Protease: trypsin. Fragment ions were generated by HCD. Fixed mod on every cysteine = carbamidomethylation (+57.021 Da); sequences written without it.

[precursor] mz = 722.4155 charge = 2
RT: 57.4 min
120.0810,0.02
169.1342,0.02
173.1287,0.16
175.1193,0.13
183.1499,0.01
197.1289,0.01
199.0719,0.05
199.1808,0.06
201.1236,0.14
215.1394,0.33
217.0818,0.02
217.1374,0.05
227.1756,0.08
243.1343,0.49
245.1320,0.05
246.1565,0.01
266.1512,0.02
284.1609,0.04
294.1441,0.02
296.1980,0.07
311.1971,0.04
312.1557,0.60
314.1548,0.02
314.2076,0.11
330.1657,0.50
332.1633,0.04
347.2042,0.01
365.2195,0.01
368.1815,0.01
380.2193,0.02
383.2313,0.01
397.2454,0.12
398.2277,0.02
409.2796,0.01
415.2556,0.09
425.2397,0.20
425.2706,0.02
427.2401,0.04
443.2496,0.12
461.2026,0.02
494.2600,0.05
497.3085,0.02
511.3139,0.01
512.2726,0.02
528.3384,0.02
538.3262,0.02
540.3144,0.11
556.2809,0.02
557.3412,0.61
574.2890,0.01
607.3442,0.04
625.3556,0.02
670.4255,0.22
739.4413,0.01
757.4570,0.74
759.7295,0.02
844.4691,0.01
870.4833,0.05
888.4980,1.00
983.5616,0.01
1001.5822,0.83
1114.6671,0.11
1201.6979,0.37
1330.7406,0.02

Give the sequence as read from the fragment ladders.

With m/z 722.4155 and charge 2+, the precursor has a neutral mass of 1442.816 Da.

Here is the y series, read from the C-terminus and starting from water plus a proton (19.018):
y1 175.1193: +156.1015 = R
y2 246.1565: +71.0372 = A
y3 347.2042: +101.0477 = T
y5 557.3412: +210.1370 = a mass that would fit L/I + P
y6 670.4255: +113.0843 = L/I
y7 757.4570: +87.0315 = S
y8 888.4980: +131.0410 = M
y9 1001.5822: +113.0842 = L/I
y10 1114.6671: +113.0849 = L/I
y11 1201.6979: +87.0308 = S
y12 1330.7406: +129.0427 = E
Mass difference, last y ion to MH+: 113.08 = L/I

Here is the b series, read from the N-terminus and starting from a proton (1.007):
b2 243.1343: +242.1270 = a mass that would fit E + L/I, or K + N
b3 330.1657: +87.0314 = S
b4 443.2496: +113.0839 = L/I

These singly charged ions give only part of the sequence: LESLLMSL{210.1370}TAR. Each L may be isoleucine.

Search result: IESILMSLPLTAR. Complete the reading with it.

210.1370: PL, 210.137 by calculation
Peptide mass: 1442.817 Da (calculated).

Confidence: 99%
Labelled peaks: 173.1287 internal-SI-CO, 175.1193 y1, 199.0719 internal-ES-H2O, 199.1808 internal-IL-CO, 201.1236 internal-SI, 215.1394 a2, 217.0818 internal-ES, 217.1374 internal-LM-CO, 227.1756 internal-IL, 243.1343 b2, 245.1320 internal-LM, 246.1565 y2, 296.1980 internal-SIL-H2O, 312.1557 b3-H2O, 314.1548 internal-LMS-H2O, 314.2076 internal-SIL, 330.1657 b3, 332.1633 internal-LMS, 347.2042 y3, 383.2313 internal-PLTA, 415.2556 a4, 425.2397 b4-H2O, 443.2496 b4, 538.3262 b5-H2O, 540.3144 y5-NH3, 557.3412 y5, 670.4255 y6, 739.4413 y7-H2O, 757.4570 y7, 870.4833 y8-H2O, 888.4980 y8, 1001.5822 y9, 1114.6671 y10, 1201.6979 y11, 1330.7406 y12